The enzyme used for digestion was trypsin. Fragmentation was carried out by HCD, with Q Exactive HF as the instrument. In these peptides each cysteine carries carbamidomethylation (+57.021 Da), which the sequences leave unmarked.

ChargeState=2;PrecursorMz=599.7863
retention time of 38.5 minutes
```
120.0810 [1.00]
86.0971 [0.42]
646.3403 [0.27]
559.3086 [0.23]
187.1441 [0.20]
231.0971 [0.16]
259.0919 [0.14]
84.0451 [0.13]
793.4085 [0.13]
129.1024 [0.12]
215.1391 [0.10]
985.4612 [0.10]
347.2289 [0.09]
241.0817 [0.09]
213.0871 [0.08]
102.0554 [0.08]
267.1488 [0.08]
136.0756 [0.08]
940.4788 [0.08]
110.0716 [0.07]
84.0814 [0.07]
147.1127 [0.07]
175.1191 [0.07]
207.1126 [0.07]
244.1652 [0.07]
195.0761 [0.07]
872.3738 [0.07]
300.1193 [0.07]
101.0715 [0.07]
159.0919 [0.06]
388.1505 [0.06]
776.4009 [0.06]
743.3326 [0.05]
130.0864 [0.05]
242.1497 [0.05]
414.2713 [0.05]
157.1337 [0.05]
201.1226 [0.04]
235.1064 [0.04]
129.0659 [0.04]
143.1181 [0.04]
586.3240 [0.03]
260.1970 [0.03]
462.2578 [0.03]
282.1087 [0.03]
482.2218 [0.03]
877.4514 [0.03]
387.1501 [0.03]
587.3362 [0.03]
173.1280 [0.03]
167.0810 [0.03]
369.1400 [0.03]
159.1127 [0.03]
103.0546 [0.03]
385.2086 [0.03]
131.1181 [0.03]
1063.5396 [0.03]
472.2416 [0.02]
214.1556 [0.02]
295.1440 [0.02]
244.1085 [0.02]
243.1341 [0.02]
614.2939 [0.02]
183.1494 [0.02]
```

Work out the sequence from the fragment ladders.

The precursor at m/z 599.7863 with charge 2+ has a neutral mass of 1197.558 Da.

y ladder (C-terminus first), start = water + proton (19.018):
y1 147.1127: +128.0949 = K
y2 260.1970: +113.0843 = L/I
y3 347.2289: +87.0319 = S
y4 462.2578: +115.0289 = D
y5 559.3086: +97.0508 = P
y6 646.3403: +87.0317 = S
y7 793.4085: +147.0682 = F
y8 940.4788: +147.0703 = F
Whole peptide (MH+) minus the last y ion: 258.09 = tentatively E + E

Reading, N- to C-terminus: (258.09 Da)FFSPDSLK (unresolved stretches are given as masses). Any L could be I.

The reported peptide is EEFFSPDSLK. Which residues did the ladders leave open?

The gap of 258.09 is EE, calculated 258.085.
Total: 1197.555 Da calculated, 1197.558 Da from the precursor.

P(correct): 99%
Assignments: 120.0810 (imm(F)), 86.0971 (imm(L/I)), 646.3403 (y6+), 559.3086 (y5+), 231.0971 (a2+), 259.0919 (b2+), 84.0451 (imm(E-H2O)), 793.4085 (y7+), 129.1024 (y1-H2O+), 347.2289 (y3+), 241.0817 (b2-H2O+), 213.0871 (PD internal), 102.0554 (a1+), 267.1488 (FF-CO internal), 940.4788 (y8+), 84.0814 (imm(K-NH3)), 147.1127 (y1+), 207.1126 (FS-CO internal), 300.1193 (SPD internal), 388.1505 (b3-H2O+), 130.0864 (y1-NH3+), 201.1226 (SL internal), 235.1064 (FS internal), 260.1970 (y2+), 462.2578 (y4+), 282.1087 (SPD-H2O internal), 387.1501 (SPDS internal), 173.1280 (SL-CO internal), 295.1440 (FF internal)